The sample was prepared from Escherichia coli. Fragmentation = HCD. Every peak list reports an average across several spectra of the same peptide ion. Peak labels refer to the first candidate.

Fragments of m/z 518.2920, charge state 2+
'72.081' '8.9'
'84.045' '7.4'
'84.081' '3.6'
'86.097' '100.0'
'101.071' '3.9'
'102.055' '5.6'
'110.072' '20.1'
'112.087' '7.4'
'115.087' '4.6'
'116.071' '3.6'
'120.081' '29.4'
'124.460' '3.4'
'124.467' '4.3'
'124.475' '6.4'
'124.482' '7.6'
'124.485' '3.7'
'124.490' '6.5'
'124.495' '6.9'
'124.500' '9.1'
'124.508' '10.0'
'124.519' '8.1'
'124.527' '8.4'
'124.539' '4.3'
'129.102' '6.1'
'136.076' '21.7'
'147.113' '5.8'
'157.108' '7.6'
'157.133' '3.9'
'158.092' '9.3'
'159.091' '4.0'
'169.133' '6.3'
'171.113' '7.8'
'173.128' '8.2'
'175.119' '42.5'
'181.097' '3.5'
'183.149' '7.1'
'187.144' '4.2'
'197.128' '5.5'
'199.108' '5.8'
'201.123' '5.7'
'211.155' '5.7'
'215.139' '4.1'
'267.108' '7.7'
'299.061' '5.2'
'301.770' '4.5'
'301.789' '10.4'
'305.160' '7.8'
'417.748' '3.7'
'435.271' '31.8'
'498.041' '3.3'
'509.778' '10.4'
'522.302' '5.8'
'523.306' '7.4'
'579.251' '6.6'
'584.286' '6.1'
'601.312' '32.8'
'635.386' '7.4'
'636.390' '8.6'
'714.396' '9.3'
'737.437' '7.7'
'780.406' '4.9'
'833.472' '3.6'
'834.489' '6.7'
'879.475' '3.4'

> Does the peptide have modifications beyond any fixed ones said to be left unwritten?
No, nothing to report.

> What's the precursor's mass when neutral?
The value is 1034.569 Da, the product of (m/z − 1.00728) and 2.

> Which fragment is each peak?
- y1 +R, 175.119
- y3 +LF, 435.271
- y6 +MVD, 780.406
- y7 +V, 879.475
- b5, 601.312
- b6 +L, 714.396
- y1-H2O, 157.108
- y1-NH3, 158.092
- y2-NH3, 305.160
- b5-NH3, 584.286
- precursor-NH3++, 509.778
- V immonium, 72.081
- L/I immonium, 86.097
- R-NH3 immonium, 112.087
- F immonium, 120.081

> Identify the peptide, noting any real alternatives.
RVMVDLFR
Confidence: secure